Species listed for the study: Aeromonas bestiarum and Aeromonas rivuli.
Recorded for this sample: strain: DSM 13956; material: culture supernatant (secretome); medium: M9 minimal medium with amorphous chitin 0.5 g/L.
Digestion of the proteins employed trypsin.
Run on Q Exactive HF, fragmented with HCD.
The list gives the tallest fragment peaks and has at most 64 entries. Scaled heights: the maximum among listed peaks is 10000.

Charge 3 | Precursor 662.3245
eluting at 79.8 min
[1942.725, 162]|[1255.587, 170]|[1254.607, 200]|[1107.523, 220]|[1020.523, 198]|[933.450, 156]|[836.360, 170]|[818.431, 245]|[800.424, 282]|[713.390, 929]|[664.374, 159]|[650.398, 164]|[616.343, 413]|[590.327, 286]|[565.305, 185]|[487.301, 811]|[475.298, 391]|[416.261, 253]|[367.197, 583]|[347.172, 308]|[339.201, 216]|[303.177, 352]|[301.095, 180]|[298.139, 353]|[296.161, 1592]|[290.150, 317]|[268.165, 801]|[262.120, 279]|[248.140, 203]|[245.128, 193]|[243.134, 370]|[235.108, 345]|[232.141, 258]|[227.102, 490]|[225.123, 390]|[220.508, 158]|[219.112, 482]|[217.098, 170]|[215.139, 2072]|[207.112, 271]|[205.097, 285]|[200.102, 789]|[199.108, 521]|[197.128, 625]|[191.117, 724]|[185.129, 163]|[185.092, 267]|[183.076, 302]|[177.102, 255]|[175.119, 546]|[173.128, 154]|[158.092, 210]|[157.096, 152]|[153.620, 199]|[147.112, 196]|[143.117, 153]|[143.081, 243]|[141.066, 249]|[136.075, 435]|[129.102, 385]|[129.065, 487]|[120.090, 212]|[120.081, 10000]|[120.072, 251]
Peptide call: ELAAFAQFSSDLDDATRK (high, 90%)
Modifications: none; Chemical formula: C86H133N23O31; Precursor error: -1.1 ppm; Intensity explained: 63%; Bonds covered: 8 of 17; Observed mass: 1983.952 Da; Stretches of unproven order: E1-L2, A3-Q7, L12-D13, A15-R17
Assignments: {"120.08": "immonium F", "129.10": "y1-H2O", "143.08": "internal AA", "147.11": "y1", "185.13": "internal LA", "191.12": "internal AF-CO", "200.10": "internal AQ", "207.11": "internal FS-CO", "215.14": "a2", "217.10": "internal FS-H2O", "219.11": "internal AF", "225.12": "b2-H2O", "235.11": "internal FS", "243.13": "b2", "290.15": "internal AAF", "296.16": "b3-H2O", "347.17": "internal FAQ", "367.20": "b4-H2O", "475.30": "y4", "590.33": "y5", "800.42": "y7-H2O", "818.43": "y7", "933.45": "y8", "1107.52": "y10", "1254.61": "y11"}
Apparently also in the isolation window: IGAVHSIVFGGFSPEALAGR, charge 3, m/z 662.36; its peaks: y1 175.12, y2 232.14, y3 303.18, y4 416.26, y5 487.30, b6 565.31, y6 616.34, y7 713.39